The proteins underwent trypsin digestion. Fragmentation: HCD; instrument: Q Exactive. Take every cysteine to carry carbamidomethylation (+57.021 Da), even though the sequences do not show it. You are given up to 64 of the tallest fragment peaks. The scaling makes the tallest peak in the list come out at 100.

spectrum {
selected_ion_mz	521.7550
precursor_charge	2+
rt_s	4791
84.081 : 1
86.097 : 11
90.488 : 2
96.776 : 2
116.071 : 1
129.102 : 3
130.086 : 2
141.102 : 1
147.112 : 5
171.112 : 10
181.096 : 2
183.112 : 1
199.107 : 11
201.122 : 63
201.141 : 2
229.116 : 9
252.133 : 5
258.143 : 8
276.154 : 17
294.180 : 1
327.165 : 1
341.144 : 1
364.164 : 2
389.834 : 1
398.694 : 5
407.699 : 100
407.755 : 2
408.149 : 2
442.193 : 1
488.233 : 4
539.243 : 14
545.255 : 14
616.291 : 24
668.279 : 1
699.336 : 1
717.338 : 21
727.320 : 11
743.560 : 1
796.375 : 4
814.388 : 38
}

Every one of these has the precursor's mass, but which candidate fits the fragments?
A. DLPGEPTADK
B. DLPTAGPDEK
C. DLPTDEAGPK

Which one? B, DLPTAGPDEK. Series b and y, matched ions: 5 for A, 9 for B and 6 for C.

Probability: 0.99
Identified fragments:
| m/z | ion |
|---|---|
| 84.08 | immonium K-NH3 |
| 86.10 | immonium L/I |
| 129.10 | y1-H2O |
| 130.09 | y1-NH3 |
| 147.11 | y1 |
| 171.11 | internal PT-CO |
| 181.10 | internal PT-H2O |
| 199.11 | internal PT |
| 201.12 | a2 |
| 229.12 | b2 |
| 258.14 | y2-H2O |
| 276.15 | y2 |
| 327.17 | internal PTAG |
| 341.14 | internal AGPD |
| 398.69 | y8-H2O++ |
| 407.70 | y8++ |
| 488.23 | y4 |
| 539.24 | internal PTAGPD |
| 545.26 | y5 |
| 616.29 | y6 |
| 717.34 | y7 |
| 796.38 | y8-H2O |
| 814.39 | y8 |